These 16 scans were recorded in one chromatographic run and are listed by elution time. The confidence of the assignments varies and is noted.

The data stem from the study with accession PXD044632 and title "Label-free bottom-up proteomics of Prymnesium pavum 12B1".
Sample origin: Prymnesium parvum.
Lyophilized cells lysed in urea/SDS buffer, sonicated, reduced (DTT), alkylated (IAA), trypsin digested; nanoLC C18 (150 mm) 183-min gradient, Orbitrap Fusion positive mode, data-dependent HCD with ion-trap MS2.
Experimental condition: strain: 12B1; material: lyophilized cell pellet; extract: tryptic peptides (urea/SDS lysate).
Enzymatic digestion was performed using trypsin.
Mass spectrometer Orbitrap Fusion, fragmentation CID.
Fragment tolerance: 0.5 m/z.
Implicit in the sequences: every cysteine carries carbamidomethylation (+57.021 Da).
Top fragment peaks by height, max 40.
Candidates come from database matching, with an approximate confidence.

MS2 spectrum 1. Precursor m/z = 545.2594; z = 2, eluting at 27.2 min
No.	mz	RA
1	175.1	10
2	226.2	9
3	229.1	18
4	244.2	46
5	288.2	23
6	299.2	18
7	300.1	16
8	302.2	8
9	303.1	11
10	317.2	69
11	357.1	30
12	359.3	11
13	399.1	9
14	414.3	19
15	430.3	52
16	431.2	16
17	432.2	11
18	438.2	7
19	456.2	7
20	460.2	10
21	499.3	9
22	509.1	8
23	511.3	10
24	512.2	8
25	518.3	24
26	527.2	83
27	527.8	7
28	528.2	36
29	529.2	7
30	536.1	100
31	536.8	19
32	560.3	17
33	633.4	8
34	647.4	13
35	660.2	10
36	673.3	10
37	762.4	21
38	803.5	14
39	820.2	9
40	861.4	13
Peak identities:
- precursor-H2O++, 536.1
- y4+, 518.3
- y6+, 762.4
- y3-NH3+, 414.3
- b2+, 229.1
- y3+, 431.2
- y5+, 647.4
- y7+, 861.4
- y2+, 303.1
- y1+, 175.1
Matches:
  LDVDESQQR 0.99
Cleavages seen: 7 of 8 | Residues the ladder does not order: L1-D2

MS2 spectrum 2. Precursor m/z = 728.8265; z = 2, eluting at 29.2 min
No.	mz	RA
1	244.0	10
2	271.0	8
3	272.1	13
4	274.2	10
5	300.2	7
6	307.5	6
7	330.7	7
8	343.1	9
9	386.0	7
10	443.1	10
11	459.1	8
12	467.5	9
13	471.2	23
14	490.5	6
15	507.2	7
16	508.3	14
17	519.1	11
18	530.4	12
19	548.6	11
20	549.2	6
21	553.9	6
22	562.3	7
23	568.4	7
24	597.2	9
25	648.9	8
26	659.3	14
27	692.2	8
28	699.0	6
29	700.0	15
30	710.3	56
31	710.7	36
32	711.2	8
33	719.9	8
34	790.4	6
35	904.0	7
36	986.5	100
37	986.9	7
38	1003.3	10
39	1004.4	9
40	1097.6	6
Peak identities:
- y8+, 986.5
- b5+, 471.2
- y5+, 659.3
- y2+, 272.1
- y4+, 530.4
- b4+, 343.1
- precursor-H2O++, 719.9
- b6+, 568.4
- y9-NH3+, 1097.6
Matches:
  VGGEQPTEEEEPR 0.99
Cleavages seen: 6 of 12 | Residues the ladder does not order: V1-E4, T7-E8, P12-R13

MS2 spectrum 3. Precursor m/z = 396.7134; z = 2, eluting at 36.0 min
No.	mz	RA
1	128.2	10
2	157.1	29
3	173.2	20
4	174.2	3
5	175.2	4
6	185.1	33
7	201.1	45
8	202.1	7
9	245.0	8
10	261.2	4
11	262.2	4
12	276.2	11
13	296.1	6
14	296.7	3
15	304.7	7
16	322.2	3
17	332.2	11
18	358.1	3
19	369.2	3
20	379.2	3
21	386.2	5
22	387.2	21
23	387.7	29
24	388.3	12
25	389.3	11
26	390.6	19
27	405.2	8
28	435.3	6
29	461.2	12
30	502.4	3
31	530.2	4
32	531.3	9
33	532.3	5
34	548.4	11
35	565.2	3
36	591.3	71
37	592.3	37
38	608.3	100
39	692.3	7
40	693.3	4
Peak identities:
- y5+, 608.3
- y5-NH3+, 591.3
- y5-NH3+ 13C, 592.3
- b2+, 185.1
- a2+, 157.1
- precursor-H2O++, 387.7
- y4+ or b4+, 461.2
- y3+ or b3+, 332.2
- y5++, 304.7
- b5+, 532.3
- y2+, 261.2
Matches:
  ALFEANK 0.90
Cleavages seen: 2 of 6 | Residues the ladder does not order: A1-L2, F3-A5, N6-K7

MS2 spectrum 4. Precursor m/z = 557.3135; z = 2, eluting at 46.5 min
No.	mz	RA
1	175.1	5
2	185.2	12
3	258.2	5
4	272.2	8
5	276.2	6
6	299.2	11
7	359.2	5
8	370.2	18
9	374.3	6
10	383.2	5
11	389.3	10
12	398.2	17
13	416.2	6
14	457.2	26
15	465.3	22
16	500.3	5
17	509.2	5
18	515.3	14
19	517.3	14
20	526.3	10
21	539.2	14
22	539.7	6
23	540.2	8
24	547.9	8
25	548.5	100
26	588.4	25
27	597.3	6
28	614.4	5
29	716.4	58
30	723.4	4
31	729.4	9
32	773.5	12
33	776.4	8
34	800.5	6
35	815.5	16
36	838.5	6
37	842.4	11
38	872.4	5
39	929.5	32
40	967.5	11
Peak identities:
- precursor-H2O++, 548.5
- y6+, 716.4
- y8+, 929.5
- y5+, 588.4
- y8++, 465.3
- a4+, 370.2
- b4+, 398.2
- y7+, 815.5
- y4+, 517.3
- b2+, 185.2
- b9+, 967.5
- b3+, 299.2
- y3+, 389.3
- b5+, 526.3
- b6+, 597.3
- y2+, 276.2
- b8+, 838.5
- b5-NH3+, 509.2
- y2-H2O+, 258.2
- y4-NH3+, 500.3
Matches:
  LANVQAQLEK 0.99
Cleavages seen: 8 of 9 | Residues the ladder does not order: L1-A2

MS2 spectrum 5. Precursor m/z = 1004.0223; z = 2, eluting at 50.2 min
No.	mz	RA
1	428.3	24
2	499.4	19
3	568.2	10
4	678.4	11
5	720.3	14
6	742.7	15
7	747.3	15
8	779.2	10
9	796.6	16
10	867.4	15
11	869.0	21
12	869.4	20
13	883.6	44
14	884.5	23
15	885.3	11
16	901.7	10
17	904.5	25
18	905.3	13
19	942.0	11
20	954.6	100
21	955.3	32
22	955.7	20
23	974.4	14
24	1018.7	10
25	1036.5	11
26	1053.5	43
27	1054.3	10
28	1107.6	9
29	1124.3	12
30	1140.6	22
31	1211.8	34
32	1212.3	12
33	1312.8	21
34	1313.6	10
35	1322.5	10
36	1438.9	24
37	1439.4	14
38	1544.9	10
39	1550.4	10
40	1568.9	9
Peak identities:
- y10+, 954.6
- y9+, 883.6
- y11+ or b11+, 1053.5
- y13+, 1211.8
- y19++, 904.5
- y4+, 428.3
- y9+ 13C, 884.5
- y12+, 1140.6
- y14+, 1312.8
- y18++, 869.0
- y5+, 499.4
- b8+, 796.6
- b9+, 867.4
- b7-NH3+, 678.4
- b11-NH3+ or y11-NH3+, 1036.5
- b14+, 1322.5
- b8-NH3+, 779.2
- b12-NH3+, 1107.6
- y16+, 1568.9
Matches:
  AQAPAQQTASVAPTSVAPSPK 0.99
Cleavages seen: 11 of 20 | Residues the ladder does not order: A1-Q2, P4-A5, S10-V11, P13-T14, S15-V16, P18-K21

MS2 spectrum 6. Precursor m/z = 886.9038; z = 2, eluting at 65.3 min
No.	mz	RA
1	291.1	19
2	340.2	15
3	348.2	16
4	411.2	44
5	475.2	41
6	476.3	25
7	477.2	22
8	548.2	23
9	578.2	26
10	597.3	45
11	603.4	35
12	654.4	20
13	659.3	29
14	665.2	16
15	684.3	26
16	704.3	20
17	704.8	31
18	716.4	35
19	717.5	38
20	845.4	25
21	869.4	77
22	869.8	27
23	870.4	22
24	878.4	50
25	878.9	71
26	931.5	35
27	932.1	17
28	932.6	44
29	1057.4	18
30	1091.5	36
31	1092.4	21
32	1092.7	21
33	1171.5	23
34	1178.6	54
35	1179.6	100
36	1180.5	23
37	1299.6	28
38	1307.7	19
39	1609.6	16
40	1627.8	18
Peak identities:
- y10+, 1178.6
- precursor-H2O++, 878.4
- y4+, 475.2
- y9+, 1091.5
- y6+, 716.4
- y5+, 603.4
- y8+, 931.5
- y12++, 704.8
- b5-NH3+, 578.2
- y9+ 13C, 1092.4
- b9+, 1057.4
- b6-NH3+, 665.2
- b3-H2O+, 348.2
Matches:
  DSYTQSCSQLQNTIK 0.99
Cleavages seen: 7 of 14 | Residues the ladder does not order: D1-Y3, T4-Q5, S8-Q9, N12-K15

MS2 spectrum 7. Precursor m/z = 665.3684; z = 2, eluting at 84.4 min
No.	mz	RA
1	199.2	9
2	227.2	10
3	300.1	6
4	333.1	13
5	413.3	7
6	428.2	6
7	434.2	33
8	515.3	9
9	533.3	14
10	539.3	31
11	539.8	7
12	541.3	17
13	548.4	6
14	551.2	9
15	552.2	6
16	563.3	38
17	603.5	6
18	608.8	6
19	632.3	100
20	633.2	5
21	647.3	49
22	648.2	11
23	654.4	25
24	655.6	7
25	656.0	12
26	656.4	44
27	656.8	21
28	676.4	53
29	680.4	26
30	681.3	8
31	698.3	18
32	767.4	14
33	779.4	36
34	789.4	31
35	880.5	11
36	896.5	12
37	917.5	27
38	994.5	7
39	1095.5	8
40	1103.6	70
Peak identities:
- y10+, 1103.6
- y6+, 676.4
- precursor-H2O++, 656.4
- y5+, 563.3
- y4+, 434.2
- y7+, 789.4
- y8+, 917.5
- b6+, 654.4
- b5+, 541.3
- b7+, 767.4
- y3+, 333.1
- b8+, 896.5
- b2+, 227.2
- a2+, 199.2
- b4+, 413.3
- y11++, 608.8
Matches:
  LLGEQILETSAR 0.99
Cleavages seen: 8 of 11 | Residues the ladder does not order: G3-E4, S10-R12

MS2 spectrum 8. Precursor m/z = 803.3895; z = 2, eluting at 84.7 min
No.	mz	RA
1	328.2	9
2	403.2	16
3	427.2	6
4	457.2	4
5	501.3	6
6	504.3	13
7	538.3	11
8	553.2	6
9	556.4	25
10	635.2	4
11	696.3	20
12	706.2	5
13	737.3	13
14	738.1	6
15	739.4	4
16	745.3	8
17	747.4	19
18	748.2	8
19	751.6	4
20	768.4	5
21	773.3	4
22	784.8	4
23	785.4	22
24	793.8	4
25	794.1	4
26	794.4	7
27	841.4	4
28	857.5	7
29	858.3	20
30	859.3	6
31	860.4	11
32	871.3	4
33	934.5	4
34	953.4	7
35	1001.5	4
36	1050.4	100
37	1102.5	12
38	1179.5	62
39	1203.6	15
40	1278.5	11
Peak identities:
- y9+, 1050.4
- y10+, 1179.5
- b5+, 556.4
- y12++, 696.3
- y3+, 403.2
- b11+, 1203.6
- y4+, 504.3
- b10+, 1102.5
- b5-H2O+, 538.3
- y11+, 1278.5
- b3+, 328.2
- precursor-H2O++, 794.4
- b4+, 427.2
- y6+, 706.2
Matches:
  TLLVEPSCAMTPMR 0.99
Cleavages seen: 7 of 13 | Residues the ladder does not order: T1-L2, P6-C8, A9-M10, P12-R14

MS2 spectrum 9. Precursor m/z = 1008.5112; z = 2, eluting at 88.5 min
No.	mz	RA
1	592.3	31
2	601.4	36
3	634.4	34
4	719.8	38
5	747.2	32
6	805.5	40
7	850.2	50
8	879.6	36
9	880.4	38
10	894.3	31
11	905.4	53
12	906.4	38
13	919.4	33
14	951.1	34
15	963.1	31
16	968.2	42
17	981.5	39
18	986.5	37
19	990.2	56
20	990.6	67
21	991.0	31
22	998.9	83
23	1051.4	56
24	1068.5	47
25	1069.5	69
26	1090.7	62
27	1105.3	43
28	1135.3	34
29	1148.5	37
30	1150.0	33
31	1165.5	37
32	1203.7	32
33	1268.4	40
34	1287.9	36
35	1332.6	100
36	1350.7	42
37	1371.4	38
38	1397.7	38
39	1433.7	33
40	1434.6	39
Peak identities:
- y13+, 1332.6
- y11+, 1090.7
- b14+, 1397.7
- y12+, 1203.7
Matches:
  LLASEGIEIDDGALQSSAAR 0.60

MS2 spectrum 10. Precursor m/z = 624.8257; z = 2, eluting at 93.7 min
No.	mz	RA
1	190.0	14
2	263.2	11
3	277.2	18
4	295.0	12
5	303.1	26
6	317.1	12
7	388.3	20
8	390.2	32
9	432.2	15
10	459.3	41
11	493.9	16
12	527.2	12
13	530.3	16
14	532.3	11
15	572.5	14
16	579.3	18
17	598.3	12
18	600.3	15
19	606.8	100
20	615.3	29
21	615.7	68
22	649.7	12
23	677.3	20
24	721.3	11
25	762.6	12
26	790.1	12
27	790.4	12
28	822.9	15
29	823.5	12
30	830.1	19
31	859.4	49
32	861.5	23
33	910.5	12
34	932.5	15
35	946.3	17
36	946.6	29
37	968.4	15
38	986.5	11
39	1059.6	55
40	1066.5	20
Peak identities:
- precursor-H2O++, 615.7
- y11+, 1059.6
- y9+, 859.4
- y5+, 459.3
- b3+, 390.2
- y10+, 946.6
- b2+, 303.1
- b8+, 861.5
- y4+, 388.3
- b6+, 677.3
- y11++, 530.3
- b9+, 932.5
- y6+, 572.5
- b1+, 190.0
- y3+, 317.1
- b7+, 790.4
Matches:
  [Acetyl]-M[Oxidation]LSTDAIAAAVK 0.99
Cleavages seen: 7 of 11 | Residues the ladder does not order: T4-A6, A10-K12

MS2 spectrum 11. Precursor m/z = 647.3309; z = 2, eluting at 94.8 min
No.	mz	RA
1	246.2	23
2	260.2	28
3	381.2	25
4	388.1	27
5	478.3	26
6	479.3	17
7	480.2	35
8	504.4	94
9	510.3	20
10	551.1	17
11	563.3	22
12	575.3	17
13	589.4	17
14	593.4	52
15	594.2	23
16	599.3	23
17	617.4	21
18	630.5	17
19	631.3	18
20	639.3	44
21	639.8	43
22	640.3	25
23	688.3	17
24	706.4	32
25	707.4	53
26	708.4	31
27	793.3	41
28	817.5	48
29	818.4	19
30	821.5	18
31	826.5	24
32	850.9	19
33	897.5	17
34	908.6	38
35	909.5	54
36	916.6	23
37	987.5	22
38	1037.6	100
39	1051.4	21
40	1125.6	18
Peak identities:
- y5+, 593.4
- precursor-NH3++, 639.3
- y6+, 706.4
- b4+, 388.1
- y4+, 478.3
- y5+ 13C, 594.2
- y5-H2O+, 575.3
- y6-H2O+, 688.3
Matches:
  VAGCSILDGFVR 0.90
Cleavages seen: 4 of 11 | Residues the ladder does not order: V1-C4, S5-I6, G9-R12

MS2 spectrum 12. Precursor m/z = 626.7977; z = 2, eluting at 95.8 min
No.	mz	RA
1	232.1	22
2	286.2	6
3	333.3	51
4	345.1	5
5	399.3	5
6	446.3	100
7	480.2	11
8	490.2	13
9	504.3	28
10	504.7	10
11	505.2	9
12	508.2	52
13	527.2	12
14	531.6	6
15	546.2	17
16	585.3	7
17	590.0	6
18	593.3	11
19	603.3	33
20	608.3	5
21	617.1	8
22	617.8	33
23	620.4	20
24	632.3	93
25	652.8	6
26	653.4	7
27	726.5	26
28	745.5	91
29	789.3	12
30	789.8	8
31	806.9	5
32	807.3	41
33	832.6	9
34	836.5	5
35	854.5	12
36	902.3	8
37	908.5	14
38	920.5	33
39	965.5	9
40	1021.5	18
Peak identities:
- y4+, 446.3
- y5+, 632.3
- y6+, 745.5
- b5+, 508.2
- y3+, 333.3
- b7+, 807.3
- b6-H2O+, 603.3
- b8+, 920.5
- precursor-H2O++, 617.8
- y2+, 232.1
- b9+, 1021.5
- y7+, 908.5
- b5-H2O+, 490.2
- b7-H2O+, 789.3
- a5+, 480.2
- a6+, 593.3
- y8+, 965.5
- b8-H2O+, 902.3
- b4+, 345.1
Matches:
  DGDGYLWITGR 0.99
Cleavages seen: 7 of 10 | Residues the ladder does not order: D1-D3, G10-R11

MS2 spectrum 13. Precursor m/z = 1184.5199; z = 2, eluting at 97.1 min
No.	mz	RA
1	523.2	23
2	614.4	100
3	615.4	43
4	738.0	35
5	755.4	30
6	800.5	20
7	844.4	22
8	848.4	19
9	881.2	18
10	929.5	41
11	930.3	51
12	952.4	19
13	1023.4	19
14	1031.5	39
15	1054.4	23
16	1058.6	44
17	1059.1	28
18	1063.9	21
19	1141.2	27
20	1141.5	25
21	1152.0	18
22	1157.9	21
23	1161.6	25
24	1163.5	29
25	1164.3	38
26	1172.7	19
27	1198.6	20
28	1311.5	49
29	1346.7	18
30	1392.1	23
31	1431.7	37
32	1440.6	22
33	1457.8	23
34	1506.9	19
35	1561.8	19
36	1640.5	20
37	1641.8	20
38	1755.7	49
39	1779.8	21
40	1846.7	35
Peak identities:
- y6+, 614.4
- y10+, 1058.6
- y6+ 13C, 615.4
- y9+, 929.5
- y13+, 1431.7
- b4+, 523.2
- y8+, 800.5
Matches:
  DM[Oxidation]FIGNNEMEIEEADPVSGVR 0.80
  DMFIGNNEM[Oxidation]EIEEADPVSGVR 0.05

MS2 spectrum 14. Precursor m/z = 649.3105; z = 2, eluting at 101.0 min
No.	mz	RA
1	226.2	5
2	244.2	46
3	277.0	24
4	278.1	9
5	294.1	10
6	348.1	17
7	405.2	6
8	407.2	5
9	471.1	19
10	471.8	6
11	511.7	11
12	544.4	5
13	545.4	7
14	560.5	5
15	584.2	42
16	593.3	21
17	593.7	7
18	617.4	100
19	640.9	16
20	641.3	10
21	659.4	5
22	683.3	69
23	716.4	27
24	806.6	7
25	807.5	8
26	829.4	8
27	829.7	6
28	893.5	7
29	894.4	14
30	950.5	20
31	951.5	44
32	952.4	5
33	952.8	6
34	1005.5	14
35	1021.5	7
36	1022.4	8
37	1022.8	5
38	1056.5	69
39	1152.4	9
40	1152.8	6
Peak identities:
- b2+, 277.0
- y10++, 593.3
- y8+, 950.5
- b3+, 348.1
- y9++, 511.7
- y2+, 294.1
- y7+, 893.5
- y6+, 806.6
- y9+, 1021.5
- b4+, 405.2
- y3+, 407.2
- y5+, 659.4
- y4+, 544.4
Matches:
  [Acetyl]-AYAGSFDHLFK 0.99
Cleavages seen: 9 of 10 | Residues the ladder does not order: F10-K11

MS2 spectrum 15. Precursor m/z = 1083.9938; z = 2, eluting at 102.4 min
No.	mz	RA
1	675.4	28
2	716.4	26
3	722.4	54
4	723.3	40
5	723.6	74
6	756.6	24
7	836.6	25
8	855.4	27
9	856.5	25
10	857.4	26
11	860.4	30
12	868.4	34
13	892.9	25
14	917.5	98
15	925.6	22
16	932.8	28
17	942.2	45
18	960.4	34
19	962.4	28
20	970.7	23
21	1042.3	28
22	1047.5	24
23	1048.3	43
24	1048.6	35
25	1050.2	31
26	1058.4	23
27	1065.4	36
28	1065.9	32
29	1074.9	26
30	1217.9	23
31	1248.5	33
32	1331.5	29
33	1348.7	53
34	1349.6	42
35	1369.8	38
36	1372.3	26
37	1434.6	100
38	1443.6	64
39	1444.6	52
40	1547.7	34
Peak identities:
- y14+, 1434.6
- y9+, 917.5
- y10+, 1048.3
- y15+, 1547.7
- y12+, 1248.5
- y8+, 860.4
- b7-NH3+, 716.4
- precursor-H2O++, 1074.9
Matches:
  AM[Oxidation]TDANLGESIMGGGLEDELK 0.90
Cleavages seen: 6 of 20 | Residues the ladder does not order: A1-N6, G8-E9, S10-I11, G14-K21

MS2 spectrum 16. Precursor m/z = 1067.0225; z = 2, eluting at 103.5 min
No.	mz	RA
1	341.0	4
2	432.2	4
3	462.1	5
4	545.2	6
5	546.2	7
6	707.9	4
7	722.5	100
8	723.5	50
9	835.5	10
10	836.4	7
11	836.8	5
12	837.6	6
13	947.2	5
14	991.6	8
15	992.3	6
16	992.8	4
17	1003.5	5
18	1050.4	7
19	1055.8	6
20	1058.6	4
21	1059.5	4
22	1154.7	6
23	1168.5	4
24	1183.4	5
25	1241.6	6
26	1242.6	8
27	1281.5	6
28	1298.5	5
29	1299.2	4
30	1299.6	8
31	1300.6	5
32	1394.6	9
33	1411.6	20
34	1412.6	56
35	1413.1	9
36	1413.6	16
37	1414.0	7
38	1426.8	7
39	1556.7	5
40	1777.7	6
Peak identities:
- y7+, 722.5
- y7+ 13C, 723.5
- b12+, 1411.6
- y8+, 835.5
- b12-NH3+, 1394.6
- y10+, 991.6
- y14+, 1426.8
- y12+, 1241.6
- y11+, 1154.7
- b11-NH3+, 1281.5
- b11+, 1298.5
Matches:
  MPYWEGQSYGVIPPGINPK 0.90
Cleavages seen: 6 of 18 | Residues the ladder does not order: M1-E5, G6-Q7, G10-V11, P13-K19